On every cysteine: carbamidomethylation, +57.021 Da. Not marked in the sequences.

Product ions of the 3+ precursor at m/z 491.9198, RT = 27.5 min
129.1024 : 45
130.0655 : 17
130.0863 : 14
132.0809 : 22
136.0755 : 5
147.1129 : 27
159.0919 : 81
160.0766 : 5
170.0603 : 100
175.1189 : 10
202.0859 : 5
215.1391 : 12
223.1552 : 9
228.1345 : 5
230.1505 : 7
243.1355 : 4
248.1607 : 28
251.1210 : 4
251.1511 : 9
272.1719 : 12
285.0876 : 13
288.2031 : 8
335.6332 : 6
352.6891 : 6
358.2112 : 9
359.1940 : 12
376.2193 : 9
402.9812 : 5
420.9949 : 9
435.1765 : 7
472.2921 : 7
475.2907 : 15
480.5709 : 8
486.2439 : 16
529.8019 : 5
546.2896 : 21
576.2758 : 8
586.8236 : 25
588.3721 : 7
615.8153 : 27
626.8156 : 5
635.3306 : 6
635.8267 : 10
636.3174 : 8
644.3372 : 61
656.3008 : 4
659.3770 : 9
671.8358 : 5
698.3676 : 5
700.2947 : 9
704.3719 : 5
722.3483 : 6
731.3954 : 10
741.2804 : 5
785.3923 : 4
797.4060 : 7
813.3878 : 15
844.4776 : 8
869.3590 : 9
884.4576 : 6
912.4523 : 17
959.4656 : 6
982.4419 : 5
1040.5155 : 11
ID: WDNDRAQIVQTK (confidence 0.99)
Mods: none
Calculated mass: 1472.7372 Da
Precursor mass error: +0.3 ppm
Matched intensity: 47%
Peak annotations: 147.1129: y1, 248.1607: y2, 376.2193: y3, 475.2907: y4, 588.3721: y5, 472.2921: y8++, 529.8019: y9++, 586.8236: y10++, 644.3372: y11++, 129.1024: y1-H2O, 130.0863: y1-NH3, 230.1505: y2-H2O, 358.2112: y3-H2O, 359.1940: y3-NH3, 635.3306: y11-H2O++, 635.8267: y11-NH3++, 335.6332: b5-NH3++, 869.3590: b7-NH3, 435.1765: b7-NH3++, 982.4419: b8-NH3, 486.2439: parent-NH3+++, 228.1345: int(VQ), 159.0919: imm(W)

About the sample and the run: In terms of species, the sample is from Dicentrarchus labrax. Conditions of this sample: material: blood serum. The peptides result from digestion with trypsin. MS instrument: Orbitrap Exploris 480.